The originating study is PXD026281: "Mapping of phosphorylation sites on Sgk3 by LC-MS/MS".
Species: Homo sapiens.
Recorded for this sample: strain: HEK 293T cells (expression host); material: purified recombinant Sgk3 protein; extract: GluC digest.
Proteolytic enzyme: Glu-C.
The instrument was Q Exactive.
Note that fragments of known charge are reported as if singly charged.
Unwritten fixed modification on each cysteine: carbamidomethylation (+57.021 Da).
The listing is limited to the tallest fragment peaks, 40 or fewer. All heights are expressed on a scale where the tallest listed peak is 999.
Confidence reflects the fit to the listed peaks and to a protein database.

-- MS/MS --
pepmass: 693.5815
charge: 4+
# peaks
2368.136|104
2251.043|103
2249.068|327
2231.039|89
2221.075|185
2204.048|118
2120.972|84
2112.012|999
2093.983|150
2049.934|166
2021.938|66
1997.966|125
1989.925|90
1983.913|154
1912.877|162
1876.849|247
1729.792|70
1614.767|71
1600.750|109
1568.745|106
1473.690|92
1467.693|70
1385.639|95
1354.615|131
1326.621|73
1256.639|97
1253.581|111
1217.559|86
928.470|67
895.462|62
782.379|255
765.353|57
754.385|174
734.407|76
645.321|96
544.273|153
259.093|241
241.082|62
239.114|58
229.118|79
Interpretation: KATAGDTHLGGEDFDNRLVNHFVEE, probability 0.90
Molecular formula: C119H179N35O42
Mass error: +0.8 ppm
Backbone bonds with an ion: 9 of 24
Peptide ends: one end was not made by the enzyme
Order not shown by the fragments: K1-D6, G10-D13, F14-D15, N16-V19, F22-E25
Interpreted peaks: {"int(VE)": 229.118, "int(TH)": 239.114, "y2-H2O": 259.093, "b6": 544.273, "b7": 645.321, "a8": 754.385, "b8-NH3": 765.353, "b8": 782.379, "b9": 895.462, "b13": 1253.581, "y10": 1256.639, "y16": 1876.849, "y17": 1989.925, "b19": 1997.966, "b20-H2O": 2093.983, "b20": 2112.012, "a21": 2221.075, "b21": 2249.068}